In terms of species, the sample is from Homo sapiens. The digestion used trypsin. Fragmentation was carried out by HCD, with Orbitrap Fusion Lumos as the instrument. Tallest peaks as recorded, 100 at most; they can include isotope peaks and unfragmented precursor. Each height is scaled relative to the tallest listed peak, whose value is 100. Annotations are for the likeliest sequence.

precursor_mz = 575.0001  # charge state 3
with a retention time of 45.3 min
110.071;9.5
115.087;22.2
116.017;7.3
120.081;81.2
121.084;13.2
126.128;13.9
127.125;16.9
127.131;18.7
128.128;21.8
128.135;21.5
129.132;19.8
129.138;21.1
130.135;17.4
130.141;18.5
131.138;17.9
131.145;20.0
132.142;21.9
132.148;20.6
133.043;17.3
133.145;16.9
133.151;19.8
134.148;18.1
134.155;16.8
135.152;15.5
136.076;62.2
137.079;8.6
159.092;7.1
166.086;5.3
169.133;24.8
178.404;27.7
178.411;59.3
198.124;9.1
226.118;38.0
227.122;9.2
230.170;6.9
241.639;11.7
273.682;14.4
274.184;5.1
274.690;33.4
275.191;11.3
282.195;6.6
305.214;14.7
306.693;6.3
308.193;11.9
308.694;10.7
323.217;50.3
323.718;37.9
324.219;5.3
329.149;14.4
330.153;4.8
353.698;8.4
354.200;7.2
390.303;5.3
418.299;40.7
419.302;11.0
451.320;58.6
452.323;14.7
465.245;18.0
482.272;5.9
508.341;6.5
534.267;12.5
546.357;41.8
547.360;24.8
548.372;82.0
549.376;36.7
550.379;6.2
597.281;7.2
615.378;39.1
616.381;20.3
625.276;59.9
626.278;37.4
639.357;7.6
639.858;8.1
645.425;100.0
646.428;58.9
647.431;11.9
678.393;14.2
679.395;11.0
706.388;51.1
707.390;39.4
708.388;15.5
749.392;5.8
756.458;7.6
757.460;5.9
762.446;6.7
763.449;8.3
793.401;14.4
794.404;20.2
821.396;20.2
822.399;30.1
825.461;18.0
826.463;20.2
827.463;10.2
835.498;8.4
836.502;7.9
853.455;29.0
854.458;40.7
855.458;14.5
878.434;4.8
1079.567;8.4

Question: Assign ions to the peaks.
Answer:
y1 +K[TMTpro]: 451.320
y2 +P: 548.372
y2++: 274.690
y3 +P: 645.425
y3++: 323.217
b1 +[TMTpro]-L: 418.299
b2 +Q: 546.357
b3 +C[Carbamidomethyl]: 706.388
b4 +F: 853.455
y4-NH3: 756.458
a1: 390.303
a3: 678.393
a4: 825.461
int PQ-CO: 198.124
int PQ: 226.118
Imm-F: 120.081
Imm-C(cam): 133.043
tag ion: 305.214
tag reporter: 126.128
tag reporter: 127.125
tag reporter: 127.131
tag reporter: 128.128
tag reporter: 128.135
tag reporter: 129.132
tag reporter: 129.138
tag reporter: 130.135
tag reporter: 130.141
tag reporter: 131.138
tag reporter: 131.145
tag reporter: 132.142
tag reporter: 132.148
tag reporter: 133.145
tag reporter: 133.151
tag reporter: 134.148
tag reporter: 134.155
tag reporter: 135.152
Imm-F M+1: 121.084
int PQ M+1: 227.122
y2++ M+1: 275.191
y3++ M+1: 323.718
y3++ M+2: 324.219
b1 M+1: 419.302
y1 M+1: 452.323
b2 M+1: 547.360
y2 M+1: 549.376
y2 M+2: 550.379
y3 M+1: 646.428
y3 M+2: 647.431
a3 M+1: 679.395
b3 M+1: 707.390
b3 M+2: 708.388
y4-NH3 M+1: 757.460

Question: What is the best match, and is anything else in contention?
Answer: [TMTpro]-LQC[Carbamidomethyl]FPQPPK[TMTpro] - very high

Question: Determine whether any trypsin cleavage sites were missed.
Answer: Zero.

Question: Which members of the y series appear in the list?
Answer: y1, y2 and y3.

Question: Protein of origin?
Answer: Cytochrome P450 4F11 (CYP4F11, Q9HBI6), residues 48 to 56 (other genes whose proteins hold it: 1).